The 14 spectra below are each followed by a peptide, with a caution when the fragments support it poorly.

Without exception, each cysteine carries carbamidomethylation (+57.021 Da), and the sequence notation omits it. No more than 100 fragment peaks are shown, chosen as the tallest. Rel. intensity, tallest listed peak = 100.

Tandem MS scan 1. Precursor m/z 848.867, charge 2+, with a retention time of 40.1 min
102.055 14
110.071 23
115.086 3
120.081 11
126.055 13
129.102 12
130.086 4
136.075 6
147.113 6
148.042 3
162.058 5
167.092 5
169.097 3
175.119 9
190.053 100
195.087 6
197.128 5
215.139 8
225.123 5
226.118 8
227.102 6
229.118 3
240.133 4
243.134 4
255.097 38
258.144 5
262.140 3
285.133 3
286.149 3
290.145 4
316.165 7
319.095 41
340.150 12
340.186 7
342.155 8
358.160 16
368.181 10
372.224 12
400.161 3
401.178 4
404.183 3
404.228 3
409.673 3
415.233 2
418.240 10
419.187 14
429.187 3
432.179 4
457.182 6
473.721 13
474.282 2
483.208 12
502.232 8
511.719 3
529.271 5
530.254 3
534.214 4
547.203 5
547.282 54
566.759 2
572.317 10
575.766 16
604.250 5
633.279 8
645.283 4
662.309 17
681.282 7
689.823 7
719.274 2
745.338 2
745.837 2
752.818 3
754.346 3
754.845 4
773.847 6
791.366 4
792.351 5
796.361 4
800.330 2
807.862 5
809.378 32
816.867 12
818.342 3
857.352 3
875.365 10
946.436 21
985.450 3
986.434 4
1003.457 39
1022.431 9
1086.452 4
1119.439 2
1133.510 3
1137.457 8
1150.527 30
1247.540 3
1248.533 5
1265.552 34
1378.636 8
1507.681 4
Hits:
#1 (ac)-M(ox)ELDFGHFDERDK	99%
Fragment annotation: {"imm. E": 102.055, "imm. H": 110.071, "imm. F": 120.081, "y1-H2O": 129.102, "y1-NH3": 130.086, "y1": 147.113, "a1": 162.058, "int. GH-CO": 167.092, "b1": 190.053, "int. GH": 195.087, "int. EL-CO": 215.139, "int. EL-H2O": 225.123, "int. LD": 229.118, "int. EL": 243.134, "b2-CH4SO": 255.097, "y2": 262.140, "int. HF": 285.133, "int. ER": 286.149, "b2": 319.095, "int. ELD-H2O": 340.150, "int. FGH": 342.155, "int. ELD": 358.160, "b3-CH4SO": 368.181, "int. HFD": 400.161, "int. DER": 401.178, "a3": 404.183, "y3": 418.240, "b3": 432.179, "int. DFGH": 457.182, "y7^2+": 473.721, "b4-CH4SO": 483.208, "y8^2+": 502.232, "y4-H2O": 529.271, "y4-NH3": 530.254, "b4": 547.203, "y4": 547.282, "y9-H2O^2+": 566.759, "y9^2+": 575.766, "y10^2+": 633.279, "y5-NH3": 645.283, "y5": 662.309, "y11^2+": 689.823, "y12-H2O^2+": 745.338, "y12-H2O^2+ isotope": 745.837, "y12^2+": 754.346, "y12^2+ isotope": 754.845, "y6-H2O": 791.366, "y6-NH3": 792.351, "y6": 809.378, "precursor-CH4SO^2+": 816.867, "y7": 946.436, "y8-H2O": 985.450, "y8-NH3": 986.434, "y8": 1003.457, "b9-CH4SO": 1086.452, "y9": 1150.527, "y10-H2O": 1247.540, "y10-NH3": 1248.533, "y10": 1265.552, "y11": 1378.636, "y12": 1507.681}

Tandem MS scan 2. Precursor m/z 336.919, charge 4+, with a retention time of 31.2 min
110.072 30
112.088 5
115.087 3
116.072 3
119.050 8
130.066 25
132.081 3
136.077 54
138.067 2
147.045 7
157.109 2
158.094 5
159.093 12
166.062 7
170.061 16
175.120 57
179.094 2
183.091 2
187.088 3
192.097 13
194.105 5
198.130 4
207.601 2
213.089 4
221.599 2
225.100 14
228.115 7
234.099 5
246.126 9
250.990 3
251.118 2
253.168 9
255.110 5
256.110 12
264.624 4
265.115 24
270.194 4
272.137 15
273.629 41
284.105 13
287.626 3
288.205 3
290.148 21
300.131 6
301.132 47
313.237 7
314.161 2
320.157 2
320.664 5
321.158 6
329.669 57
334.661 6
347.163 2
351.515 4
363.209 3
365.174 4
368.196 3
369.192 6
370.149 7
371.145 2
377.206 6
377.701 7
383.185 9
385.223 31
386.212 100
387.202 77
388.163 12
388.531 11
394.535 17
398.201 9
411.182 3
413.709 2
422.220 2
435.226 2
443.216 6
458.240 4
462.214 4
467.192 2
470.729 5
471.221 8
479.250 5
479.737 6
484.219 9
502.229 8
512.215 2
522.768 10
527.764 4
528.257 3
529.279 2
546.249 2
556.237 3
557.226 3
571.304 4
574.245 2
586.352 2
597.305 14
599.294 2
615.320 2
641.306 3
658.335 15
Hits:
#1 YHSWLRDPDR	99%
Fragment annotation: {"imm. H": 110.072, "imm. R-NH3": 112.088, "imm. Y": 136.077, "y1-H2O": 157.109, "y1-NH3": 158.094, "imm. W": 159.093, "y1": 175.120, "y3^2+": 194.105, "int. DP": 213.089, "int. HS": 225.100, "int. LR": 270.194, "y2-H2O": 272.137, "b4^2+": 287.626, "y2": 290.148, "b2": 301.132, "b7^3+": 320.157, "y5-H2O^2+": 320.664, "y5-NH3^2+": 321.158, "y5^2+": 329.669, "y3-H2O": 369.192, "b3-H2O": 370.149, "y6-H2O^2+": 377.206, "y6-NH3^2+": 377.701, "int. LRD": 385.223, "y6^2+": 386.212, "y3": 387.202, "b3": 388.163, "y9^3+": 394.535, "int. HSW": 411.182, "b6-NH3^2+": 413.709, "b6^2+": 422.220, "b7-H2O^2+": 470.729, "b7-NH3^2+": 471.221, "y7^2+": 479.250, "b7^2+": 479.737, "y4-H2O": 484.219, "y4": 502.229, "y8^2+": 522.768, "b8^2+": 528.257, "a4": 546.249, "b4-H2O": 556.237, "int. WLRD": 571.304, "b4": 574.245, "y5-NH3": 641.306, "y5": 658.335}

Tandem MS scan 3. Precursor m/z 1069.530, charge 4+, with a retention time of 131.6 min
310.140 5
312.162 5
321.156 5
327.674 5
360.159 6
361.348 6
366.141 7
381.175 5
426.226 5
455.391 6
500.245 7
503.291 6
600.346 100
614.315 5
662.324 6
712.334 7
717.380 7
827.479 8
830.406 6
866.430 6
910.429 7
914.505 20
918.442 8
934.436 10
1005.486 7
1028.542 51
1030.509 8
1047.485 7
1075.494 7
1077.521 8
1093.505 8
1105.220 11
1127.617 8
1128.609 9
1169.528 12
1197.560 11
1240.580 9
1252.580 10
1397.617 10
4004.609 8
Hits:
#1 (carb)-QVKDNENVVNEYSSELEKHQLYIDETVNSNIPTNLR	60%
Fragment annotation: {"y4": 503.291, "y5": 600.346, "y7": 827.479, "y15-NH3^2+": 866.430, "y8": 914.505, "y9": 1028.542, "y10": 1127.617}

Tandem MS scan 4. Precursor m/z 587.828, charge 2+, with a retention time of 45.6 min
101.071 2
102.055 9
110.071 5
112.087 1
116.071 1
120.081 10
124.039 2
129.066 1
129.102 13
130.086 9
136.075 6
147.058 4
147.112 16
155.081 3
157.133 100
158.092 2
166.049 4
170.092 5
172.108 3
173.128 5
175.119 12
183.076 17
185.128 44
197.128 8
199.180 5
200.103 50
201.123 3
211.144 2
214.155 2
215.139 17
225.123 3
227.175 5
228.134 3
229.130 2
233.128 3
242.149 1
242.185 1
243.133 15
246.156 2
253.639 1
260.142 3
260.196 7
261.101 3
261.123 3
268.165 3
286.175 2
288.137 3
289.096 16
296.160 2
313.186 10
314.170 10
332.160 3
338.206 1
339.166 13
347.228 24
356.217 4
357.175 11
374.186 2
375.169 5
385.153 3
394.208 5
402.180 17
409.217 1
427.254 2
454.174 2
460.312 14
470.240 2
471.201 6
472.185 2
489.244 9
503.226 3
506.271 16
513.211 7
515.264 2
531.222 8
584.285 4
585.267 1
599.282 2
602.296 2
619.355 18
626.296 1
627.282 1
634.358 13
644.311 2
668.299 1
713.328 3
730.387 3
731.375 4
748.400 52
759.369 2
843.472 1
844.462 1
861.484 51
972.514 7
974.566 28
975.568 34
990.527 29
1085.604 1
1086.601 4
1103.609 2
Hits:
#1 AQLLELPYAR picked at isotope +1	50%
#2 AQ(deam)LLELPYAR	40%
A deamidated peptide is hard to tell from a heavier isotope of the unmodified one.
Fragment annotation under the best match: {"imm. Q": 101.071, "imm. E": 102.055, "imm. R-NH3": 112.087, "imm. Y": 136.075, "y1-NH3": 158.092, "a2": 172.108, "y1": 175.119, "b2-NH3": 183.076, "b2": 200.103, "y2-NH3": 229.130, "y2": 246.156, "b3-NH3": 296.160, "b3": 313.186, "int. PYA": 332.160, "int. LLE-H2O": 338.206, "int. LLE": 356.217, "y3": 409.217, "y4-NH3": 489.244, "y4": 506.271, "y5": 619.355, "y6-H2O": 730.387, "y6-NH3": 731.375, "y6": 748.400, "y7-H2O": 843.472, "y7-NH3": 844.462, "y7": 861.484, "y8": 974.566, "y8 isotope": 975.568, "y9-NH3": 1085.604, "y9-NH3 isotope": 1086.601}

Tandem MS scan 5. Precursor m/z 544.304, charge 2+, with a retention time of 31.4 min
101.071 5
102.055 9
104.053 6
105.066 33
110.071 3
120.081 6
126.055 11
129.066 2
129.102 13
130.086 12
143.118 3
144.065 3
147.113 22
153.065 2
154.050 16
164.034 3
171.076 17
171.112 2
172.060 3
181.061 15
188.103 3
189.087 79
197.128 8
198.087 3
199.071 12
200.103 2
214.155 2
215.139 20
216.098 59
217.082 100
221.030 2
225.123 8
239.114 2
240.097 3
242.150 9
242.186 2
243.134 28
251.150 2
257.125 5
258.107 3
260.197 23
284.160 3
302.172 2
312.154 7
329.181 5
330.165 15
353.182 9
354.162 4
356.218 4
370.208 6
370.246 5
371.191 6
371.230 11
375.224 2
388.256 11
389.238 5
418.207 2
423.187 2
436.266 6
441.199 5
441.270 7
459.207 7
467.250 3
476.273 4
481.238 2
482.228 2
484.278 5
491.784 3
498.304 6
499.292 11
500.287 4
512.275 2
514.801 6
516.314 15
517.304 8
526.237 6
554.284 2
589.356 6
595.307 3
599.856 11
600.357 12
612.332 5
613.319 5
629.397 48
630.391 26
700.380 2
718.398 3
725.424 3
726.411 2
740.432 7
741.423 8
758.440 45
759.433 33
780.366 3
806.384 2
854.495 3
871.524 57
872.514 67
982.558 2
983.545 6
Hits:
#1 SQ(deam)LELQQLK	99%
Fragment annotation: {"imm. Q": 101.071, "imm. E": 102.055, "y1-H2O": 129.102, "y1-NH3": 130.086, "y1": 147.113, "a2": 189.087, "b2-H2O": 199.071, "int. LQ-CO": 214.155, "int. Q(deam)L-CO": 215.139, "b2": 217.082, "int. LQ": 242.150, "y2-H2O": 242.186, "int. Q(deam)L": 243.134, "int. QQ": 257.125, "y2": 260.197, "a3": 302.172, "b3-H2O": 312.154, "b3": 330.165, "int. ELQ-H2O": 353.182, "int. LEL": 356.218, "int. LQQ": 370.208, "y3-H2O": 370.246, "int. ELQ": 371.191, "y3-NH3": 371.230, "y3": 388.256, "y7^2+": 436.266, "b4-H2O": 441.199, "b4": 459.207, "int. LELQ": 484.278, "y8-H2O^2+": 491.784, "y4-H2O": 498.304, "y4": 516.314, "b5-H2O": 554.284, "y5": 629.397, "y6-H2O": 740.432, "y6": 758.440, "y7-NH3": 854.495, "y7": 871.524, "y8-H2O": 982.558, "y8-NH3": 983.545}

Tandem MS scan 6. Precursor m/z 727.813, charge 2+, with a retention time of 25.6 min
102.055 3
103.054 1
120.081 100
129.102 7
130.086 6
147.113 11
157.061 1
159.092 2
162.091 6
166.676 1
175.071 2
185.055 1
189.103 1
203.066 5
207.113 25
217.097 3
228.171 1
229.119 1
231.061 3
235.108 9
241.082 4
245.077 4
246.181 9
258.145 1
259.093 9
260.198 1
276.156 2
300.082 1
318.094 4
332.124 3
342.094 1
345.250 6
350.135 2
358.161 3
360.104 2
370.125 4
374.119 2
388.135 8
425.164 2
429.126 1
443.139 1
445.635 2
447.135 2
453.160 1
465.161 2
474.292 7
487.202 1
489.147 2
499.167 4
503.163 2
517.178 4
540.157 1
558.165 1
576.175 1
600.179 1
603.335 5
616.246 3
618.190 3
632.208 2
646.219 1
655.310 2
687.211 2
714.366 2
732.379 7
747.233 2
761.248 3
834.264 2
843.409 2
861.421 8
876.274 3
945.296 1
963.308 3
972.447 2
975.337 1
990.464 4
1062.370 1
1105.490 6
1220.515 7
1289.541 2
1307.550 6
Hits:
#1 FSDDEEEEEVVK	99%
Fragment annotation: {"imm. E": 102.055, "imm. F": 120.081, "y1-H2O": 129.102, "y1-NH3": 130.086, "y1": 147.113, "int. SD-CO": 175.071, "int. SD-H2O": 185.055, "int. SD": 203.066, "a2": 207.113, "b2-H2O": 217.097, "y2-H2O": 228.171, "int. EV": 229.119, "int. DD": 231.061, "b2": 235.108, "int. EE-H2O": 241.082, "int. DE": 245.077, "y2": 246.181, "int. EE": 259.093, "int. SDD-H2O": 300.082, "int. SDD": 318.094, "b3-H2O": 332.124, "int. DDE-H2O": 342.094, "y3": 345.250, "b3": 350.135, "int. EEV": 358.161, "int. DDE": 360.104, "int. EEE-H2O": 370.125, "int. DEE": 374.119, "int. EEE": 388.135, "int. SDDE": 447.135, "b4": 465.161, "y4": 474.292, "int. EEEV": 487.202, "int. DDEE": 489.147, "int. DEEE": 503.163, "int. EEEE": 517.178, "y5": 603.335, "y6-H2O": 714.366, "y6": 732.379, "y7-H2O": 843.409, "y7": 861.421, "y8-H2O": 972.447, "y8": 990.464, "y9": 1105.490, "y10": 1220.515, "y11-H2O": 1289.541, "y11": 1307.550}

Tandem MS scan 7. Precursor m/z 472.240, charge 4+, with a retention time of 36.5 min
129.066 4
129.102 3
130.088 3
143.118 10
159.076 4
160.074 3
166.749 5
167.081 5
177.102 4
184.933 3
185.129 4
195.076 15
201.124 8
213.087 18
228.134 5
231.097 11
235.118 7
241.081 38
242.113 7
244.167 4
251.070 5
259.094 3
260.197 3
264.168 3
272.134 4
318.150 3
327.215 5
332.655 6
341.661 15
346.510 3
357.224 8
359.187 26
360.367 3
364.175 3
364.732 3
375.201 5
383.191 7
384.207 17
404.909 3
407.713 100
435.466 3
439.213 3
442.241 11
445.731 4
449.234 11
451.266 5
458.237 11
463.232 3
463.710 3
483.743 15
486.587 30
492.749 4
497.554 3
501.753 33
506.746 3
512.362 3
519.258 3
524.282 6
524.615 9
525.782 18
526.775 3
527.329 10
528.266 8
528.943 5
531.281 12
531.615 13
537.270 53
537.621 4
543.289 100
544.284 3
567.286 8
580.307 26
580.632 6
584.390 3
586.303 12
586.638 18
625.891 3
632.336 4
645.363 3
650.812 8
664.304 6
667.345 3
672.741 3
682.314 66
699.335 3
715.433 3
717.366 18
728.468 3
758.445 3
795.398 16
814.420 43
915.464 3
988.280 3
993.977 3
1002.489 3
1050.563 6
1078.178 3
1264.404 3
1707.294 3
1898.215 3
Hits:
#1 EQ(deam)GLRDIASTPHELYR	99%
Fragment annotation: {"int. AS": 159.076, "int. IA": 185.129, "a2": 231.097, "int. PH": 235.118, "b2-H2O": 241.081, "b2": 259.094, "int. RD": 272.134, "int. GLR": 327.215, "b6-H2O^2+": 341.661, "y5^2+": 359.187, "y6^2+": 407.713, "int. GLRD": 442.241, "y7-H2O^2+": 449.234, "y3": 451.266, "y7^2+": 458.237, "y12^3+": 486.587, "y8-H2O^2+": 492.749, "y8^2+": 501.753, "y13^3+": 524.282, "y13^3+ isotope": 524.615, "y9-H2O^2+": 528.266, "y9^2+": 537.270, "y14^3+": 543.289, "b5-H2O": 567.286, "y4": 580.307, "y15^3+": 586.303, "y15^3+ isotope": 586.638, "b6-H2O": 682.314, "y5": 717.366, "b7-H2O": 795.398, "y6": 814.420, "y7": 915.464, "y8": 1002.489}

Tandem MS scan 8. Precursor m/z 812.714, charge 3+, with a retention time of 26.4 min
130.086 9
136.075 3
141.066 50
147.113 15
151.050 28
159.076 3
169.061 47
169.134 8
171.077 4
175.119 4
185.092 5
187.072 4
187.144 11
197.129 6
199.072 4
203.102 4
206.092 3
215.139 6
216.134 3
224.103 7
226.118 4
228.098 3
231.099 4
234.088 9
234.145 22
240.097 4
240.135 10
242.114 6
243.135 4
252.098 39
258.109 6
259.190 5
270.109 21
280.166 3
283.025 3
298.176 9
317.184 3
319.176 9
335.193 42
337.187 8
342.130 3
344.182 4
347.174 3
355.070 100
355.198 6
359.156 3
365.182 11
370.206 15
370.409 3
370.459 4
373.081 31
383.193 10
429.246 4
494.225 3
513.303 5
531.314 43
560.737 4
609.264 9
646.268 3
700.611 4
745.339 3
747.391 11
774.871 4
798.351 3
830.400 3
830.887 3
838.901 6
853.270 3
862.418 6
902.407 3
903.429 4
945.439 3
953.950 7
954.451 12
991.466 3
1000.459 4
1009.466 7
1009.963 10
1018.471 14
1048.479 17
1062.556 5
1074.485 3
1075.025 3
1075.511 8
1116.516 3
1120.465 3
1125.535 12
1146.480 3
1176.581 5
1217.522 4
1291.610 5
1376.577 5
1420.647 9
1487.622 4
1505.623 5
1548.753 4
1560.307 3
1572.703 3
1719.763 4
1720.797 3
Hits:
#1 (ac)-GSTIETEQKEDKGEDSEPVTSK	99%
Fragment annotation: {"y1-NH3": 130.086, "y1": 147.113, "a2": 159.076, "b2-H2O": 169.061, "b2": 187.072, "y2-H2O": 216.134, "y2": 234.145, "b3-H2O": 270.109, "int. PVT-H2O": 280.166, "int. PVT": 298.176, "y3-H2O": 317.184, "y3": 335.193, "int. TIE": 344.182, "int. TEQ": 359.156, "b4-H2O": 383.193, "y5-H2O": 513.303, "y5": 531.314, "y7": 747.391, "y14^2+": 774.871, "y15-NH3^2+": 830.400, "y15^2+": 838.901, "y8": 862.418, "y16^2+": 903.429, "y17-NH3^2+": 945.439, "y17^2+": 953.950, "y17^2+ isotope": 954.451, "y9": 991.466, "y18-H2O^2+": 1009.466, "y18-NH3^2+": 1009.963, "y18^2+": 1018.471, "y10": 1048.479, "y19^2+": 1075.025, "y20^2+": 1125.535, "y11": 1176.581, "y12": 1291.610, "y13": 1420.647, "y14": 1548.753}

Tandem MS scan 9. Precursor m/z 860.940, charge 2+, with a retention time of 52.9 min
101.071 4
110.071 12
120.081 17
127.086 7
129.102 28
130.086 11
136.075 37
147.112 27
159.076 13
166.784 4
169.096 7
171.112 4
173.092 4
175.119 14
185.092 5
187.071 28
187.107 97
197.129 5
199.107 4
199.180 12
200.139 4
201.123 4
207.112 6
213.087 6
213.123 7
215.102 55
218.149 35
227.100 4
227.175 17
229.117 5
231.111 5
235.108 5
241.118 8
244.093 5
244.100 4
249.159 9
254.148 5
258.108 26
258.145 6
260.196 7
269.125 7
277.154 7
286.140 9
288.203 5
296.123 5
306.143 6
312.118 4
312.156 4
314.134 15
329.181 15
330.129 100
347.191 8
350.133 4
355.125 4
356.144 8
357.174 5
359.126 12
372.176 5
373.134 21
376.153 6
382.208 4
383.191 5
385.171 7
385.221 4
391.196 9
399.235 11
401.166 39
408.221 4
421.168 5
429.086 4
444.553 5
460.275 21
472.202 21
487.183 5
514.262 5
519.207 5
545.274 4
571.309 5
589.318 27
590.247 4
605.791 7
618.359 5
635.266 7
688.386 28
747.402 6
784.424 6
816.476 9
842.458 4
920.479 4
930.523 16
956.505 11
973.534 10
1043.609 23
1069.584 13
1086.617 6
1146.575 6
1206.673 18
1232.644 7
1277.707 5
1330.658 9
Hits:
#1 (carb)-DVDAAYLNKVELEAK	90%
#2 DVDAAYLNK(carb)VELEAK	5%
Same sequence; the site is what is uncertain.
Fragment annotation under the best match: {"y1-H2O": 129.102, "y1-NH3": 130.086, "imm. Y": 136.075, "y1": 147.112, "y2-H2O": 200.139, "y2-NH3": 201.123, "y2": 218.149, "b2": 258.108, "int. VDA": 286.140, "int. AAY": 306.143, "y3-H2O": 329.181, "y3": 347.191, "b3-H2O": 355.125, "int. VDAA": 357.174, "int. ELE": 372.176, "b3": 373.134, "int. YLN": 391.196, "int. DAAY": 421.168, "y4": 460.275, "y5-H2O": 571.309, "y5": 589.318, "y6": 688.386, "y7": 816.476, "y8": 930.523, "y9": 1043.609, "y10": 1206.673, "y11": 1277.707}

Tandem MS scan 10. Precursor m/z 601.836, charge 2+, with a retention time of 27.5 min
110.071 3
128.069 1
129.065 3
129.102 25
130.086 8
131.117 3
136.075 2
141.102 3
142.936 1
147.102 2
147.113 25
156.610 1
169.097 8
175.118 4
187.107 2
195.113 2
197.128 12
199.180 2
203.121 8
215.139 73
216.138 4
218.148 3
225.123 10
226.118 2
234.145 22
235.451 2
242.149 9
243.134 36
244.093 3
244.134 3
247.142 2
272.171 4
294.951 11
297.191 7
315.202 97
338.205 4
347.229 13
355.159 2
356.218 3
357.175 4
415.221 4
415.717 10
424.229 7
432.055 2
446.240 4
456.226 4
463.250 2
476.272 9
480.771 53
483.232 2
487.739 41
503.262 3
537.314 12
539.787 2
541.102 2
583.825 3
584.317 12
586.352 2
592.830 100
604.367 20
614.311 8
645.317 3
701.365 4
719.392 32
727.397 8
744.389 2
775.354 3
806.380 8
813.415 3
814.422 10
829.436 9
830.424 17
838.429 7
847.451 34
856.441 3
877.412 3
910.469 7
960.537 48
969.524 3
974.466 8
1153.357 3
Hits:
#1 EILQDKELSK	99%
Fragment annotation: {"y1-H2O": 129.102, "y1-NH3": 130.086, "y1": 147.113, "a2": 215.139, "b2-H2O": 225.123, "y2": 234.145, "int. LQ": 242.149, "b2": 243.134, "int. QD": 244.093, "b3-H2O": 338.205, "y3": 347.229, "b3": 356.218, "int. LQD": 357.175, "y7-H2O^2+": 415.221, "y7-NH3^2+": 415.717, "y7^2+": 424.229, "y4": 476.272, "y8^2+": 480.771, "y9^2+": 537.314, "y5-H2O": 586.352, "precursor-H2O^2+": 592.830, "y5": 604.367, "y6": 719.392, "b6": 727.397, "y7-H2O": 829.436, "y7-NH3": 830.424, "b7-H2O": 838.429, "y7": 847.451, "b7": 856.441, "y8": 960.537, "b8": 969.524}

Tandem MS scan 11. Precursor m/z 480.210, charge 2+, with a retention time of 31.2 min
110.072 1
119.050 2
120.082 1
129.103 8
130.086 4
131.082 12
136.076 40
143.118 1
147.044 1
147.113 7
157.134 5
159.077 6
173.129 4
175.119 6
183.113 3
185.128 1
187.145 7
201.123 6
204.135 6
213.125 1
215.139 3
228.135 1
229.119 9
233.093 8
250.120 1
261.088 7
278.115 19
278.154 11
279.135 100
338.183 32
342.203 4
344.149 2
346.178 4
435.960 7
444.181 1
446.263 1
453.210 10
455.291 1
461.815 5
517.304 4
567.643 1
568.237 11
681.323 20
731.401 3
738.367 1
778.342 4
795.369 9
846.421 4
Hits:
#1 YNLDDYR picked at isotope +1	85%
Fragment annotation: {"imm. Y": 136.076, "y1": 175.119, "a2": 250.120, "b2-NH3": 261.088, "b2": 278.115, "y2": 338.183, "int. LDD": 344.149, "y3": 453.210, "y4": 568.237, "y5": 681.323, "y6-NH3": 778.342, "y6": 795.369}

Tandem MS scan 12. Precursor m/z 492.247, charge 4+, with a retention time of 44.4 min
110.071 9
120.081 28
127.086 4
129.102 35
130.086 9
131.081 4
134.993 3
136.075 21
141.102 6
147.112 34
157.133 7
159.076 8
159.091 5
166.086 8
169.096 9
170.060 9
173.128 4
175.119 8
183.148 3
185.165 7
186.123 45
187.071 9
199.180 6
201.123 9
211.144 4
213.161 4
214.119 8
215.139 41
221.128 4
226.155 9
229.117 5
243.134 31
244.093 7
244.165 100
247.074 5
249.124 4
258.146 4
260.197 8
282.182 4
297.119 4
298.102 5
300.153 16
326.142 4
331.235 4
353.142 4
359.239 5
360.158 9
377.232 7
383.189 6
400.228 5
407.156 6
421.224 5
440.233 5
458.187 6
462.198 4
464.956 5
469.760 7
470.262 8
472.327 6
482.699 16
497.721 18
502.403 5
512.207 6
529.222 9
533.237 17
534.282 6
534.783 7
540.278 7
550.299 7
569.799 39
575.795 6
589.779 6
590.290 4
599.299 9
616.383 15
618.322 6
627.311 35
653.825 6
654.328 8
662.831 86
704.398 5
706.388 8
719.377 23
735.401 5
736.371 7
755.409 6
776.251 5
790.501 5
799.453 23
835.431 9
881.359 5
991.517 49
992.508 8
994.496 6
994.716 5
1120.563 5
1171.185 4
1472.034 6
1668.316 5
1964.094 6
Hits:
#1 NVQ(deam)DAIADAEQRGEHALK	85%
#2 N(deam)VQDAIADAEQRGEHALK	10%
Same sequence; the site is what is uncertain.
Fragment annotation under the best match: {"imm. H": 110.071, "y1-H2O": 129.102, "y1-NH3": 130.086, "y1": 147.112, "a2": 186.123, "b2": 214.119, "y2": 260.197, "int. DAI": 300.153, "y3": 331.235, "b4": 458.187, "y8^2+": 469.760, "y8^2+ isotope": 470.262, "b5": 529.222, "y9^2+": 534.282, "y9^2+ isotope": 534.783, "y10^2+": 569.799, "y11^2+": 627.311, "y12-H2O^2+": 653.825, "y12-H2O^2+ isotope": 654.328, "y12^2+": 662.831, "y13^2+": 719.377}

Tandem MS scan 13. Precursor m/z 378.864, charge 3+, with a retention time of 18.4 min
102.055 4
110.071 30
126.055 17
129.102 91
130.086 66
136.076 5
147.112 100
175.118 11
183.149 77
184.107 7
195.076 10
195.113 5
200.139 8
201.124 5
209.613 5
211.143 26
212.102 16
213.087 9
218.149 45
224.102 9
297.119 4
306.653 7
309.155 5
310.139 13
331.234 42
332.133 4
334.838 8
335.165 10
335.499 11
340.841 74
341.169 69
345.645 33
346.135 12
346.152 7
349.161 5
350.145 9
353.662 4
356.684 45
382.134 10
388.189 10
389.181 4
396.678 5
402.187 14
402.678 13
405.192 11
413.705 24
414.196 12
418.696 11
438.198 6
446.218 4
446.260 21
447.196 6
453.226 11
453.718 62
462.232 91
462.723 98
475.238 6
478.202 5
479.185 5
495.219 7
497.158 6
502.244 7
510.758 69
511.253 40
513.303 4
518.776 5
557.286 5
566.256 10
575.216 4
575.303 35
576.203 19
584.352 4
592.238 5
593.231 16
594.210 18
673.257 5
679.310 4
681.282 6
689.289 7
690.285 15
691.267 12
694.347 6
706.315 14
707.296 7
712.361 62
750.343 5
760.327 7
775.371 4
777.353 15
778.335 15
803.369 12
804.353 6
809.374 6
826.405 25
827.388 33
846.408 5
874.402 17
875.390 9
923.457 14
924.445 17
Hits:
#1 LPPN(deam)HEDLAK	99%
Fragment annotation: {"imm. E": 102.055, "imm. H": 110.071, "y1-H2O": 129.102, "y1-NH3": 130.086, "y1": 147.112, "a2": 183.149, "int. PP": 195.113, "y2-H2O": 200.139, "y2-NH3": 201.124, "b2": 211.143, "int. PN(deam)": 213.087, "y2": 218.149, "int. PPN(deam)": 310.139, "y3": 331.234, "y9^3+": 341.169, "int. PN(deam)H": 350.145, "y6^2+": 356.684, "int. N(deam)HE": 382.134, "b7^2+": 402.678, "y7-H2O^2+": 405.192, "y7^2+": 414.196, "y4": 446.260, "int. PPN(deam)H": 447.196, "y8-H2O^2+": 453.718, "y8^2+": 462.723, "int. PN(deam)HE": 479.185, "int. HEDL": 495.219, "int. N(deam)HED": 497.158, "y9-H2O^2+": 502.244, "y9^2+": 511.253, "y5-H2O": 557.286, "y5": 575.303, "int. PN(deam)HED": 594.210, "int. PPN(deam)HED": 691.267, "y6-H2O": 694.347, "int. PN(deam)HEDL": 707.296, "y6": 712.361, "b7": 804.353, "y7-H2O": 809.374, "y7": 827.388, "y8": 924.445}

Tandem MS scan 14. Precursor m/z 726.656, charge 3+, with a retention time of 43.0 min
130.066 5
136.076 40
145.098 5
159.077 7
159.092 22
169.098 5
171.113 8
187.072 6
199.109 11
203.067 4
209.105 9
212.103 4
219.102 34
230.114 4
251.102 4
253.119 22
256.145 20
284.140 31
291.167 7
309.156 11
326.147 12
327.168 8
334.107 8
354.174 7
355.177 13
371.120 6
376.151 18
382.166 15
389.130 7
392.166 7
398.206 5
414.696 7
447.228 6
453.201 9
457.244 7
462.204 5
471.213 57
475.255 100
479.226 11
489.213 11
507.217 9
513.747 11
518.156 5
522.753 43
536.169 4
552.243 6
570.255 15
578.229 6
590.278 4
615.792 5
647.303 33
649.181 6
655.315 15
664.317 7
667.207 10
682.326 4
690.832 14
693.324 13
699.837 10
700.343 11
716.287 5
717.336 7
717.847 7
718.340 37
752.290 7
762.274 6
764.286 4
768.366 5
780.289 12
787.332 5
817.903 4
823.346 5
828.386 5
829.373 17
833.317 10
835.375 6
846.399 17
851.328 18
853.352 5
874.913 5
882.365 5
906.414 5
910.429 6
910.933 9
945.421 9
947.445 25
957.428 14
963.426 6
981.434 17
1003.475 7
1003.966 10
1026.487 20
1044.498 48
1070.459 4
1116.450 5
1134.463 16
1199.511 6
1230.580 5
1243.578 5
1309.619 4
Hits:
#1 SDGEM(ox)MIAPWPTQAGDPSSGK	95%
Fragment annotation: {"int. GE-CO": 159.077, "imm. W": 159.092, "int. AP": 169.098, "int. PT-CO": 171.113, "int. GE": 187.072, "int. PT": 199.109, "b2": 203.067, "int. TQ-H2O": 212.103, "int. TQ": 230.114, "int. PW-CO": 256.145, "int. PW": 284.140, "y3": 291.167, "int. PTQ-H2O": 309.156, "int. PTQ": 327.168, "int. GEM(ox)": 334.107, "int. APW": 355.177, "b4-H2O": 371.120, "b4": 389.130, "int. M(ox)MI": 392.166, "int. PTQA": 398.206, "y9-H2O^2+": 414.696, "y5-H2O": 457.244, "y5": 475.255, "y11-H2O^2+": 513.747, "b5-H2O": 518.156, "y11^2+": 522.753, "b5": 536.169, "int. PTQAGD": 570.255, "y6": 590.278, "y12^2+": 615.792, "y7": 647.303, "y13-H2O^2+": 655.315, "y13^2+": 664.317, "b6": 667.207, "y14-H2O^2+": 690.832, "y14^2+": 699.837, "y14^2+ isotope": 700.343, "y8": 718.340, "b7-H2O": 762.274, "b7": 780.289, "b8-CH4SO": 787.332, "y9-H2O": 828.386, "y9-NH3": 829.373, "b8-H2O": 833.317, "y9": 846.399, "b8": 851.328, "y10": 947.445, "y11-H2O": 1026.487, "y11": 1044.498, "b10-CH4SO": 1070.459, "b10-H2O": 1116.450, "b10": 1134.463, "y12": 1230.580, "y13-H2O": 1309.619}

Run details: The sample was prepared from Homo sapiens. The peptides come from proteins digested with trypsin. The experiment used HCD for fragmentation.